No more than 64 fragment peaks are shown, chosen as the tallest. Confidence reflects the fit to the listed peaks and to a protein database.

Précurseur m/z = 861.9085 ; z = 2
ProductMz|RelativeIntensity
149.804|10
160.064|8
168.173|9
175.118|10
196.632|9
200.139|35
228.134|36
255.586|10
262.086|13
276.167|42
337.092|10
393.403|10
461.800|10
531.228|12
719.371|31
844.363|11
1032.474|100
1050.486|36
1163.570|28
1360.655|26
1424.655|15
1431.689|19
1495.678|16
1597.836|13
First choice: NLAGGM[Oxidation]IW[Oxidation]ELSQDTR
Confidence: medium, 75%
Also possible: anything else, very low, 25%
Assigned peaks: y1 (175.118), a2 (200.139), b2 (228.134), int. GGM[Oxidation] (262.086), y2 (276.167), y6 (719.371), y8-H2O (1032.474), y8 (1050.486), y9 (1163.570), y12-CH4SO (1360.655), y12 (1424.655), y13-CH4SO (1431.689), y13 (1495.678)

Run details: The biological material was derived from Flavobacterium johnsoniae UW101. Sample details: strain: UW101; extract: SDS-PAGE gel bands, trypsin digest. Peptides were generated by digestion with trypsin. The mass spectrometer was Orbitrap Fusion Lumos.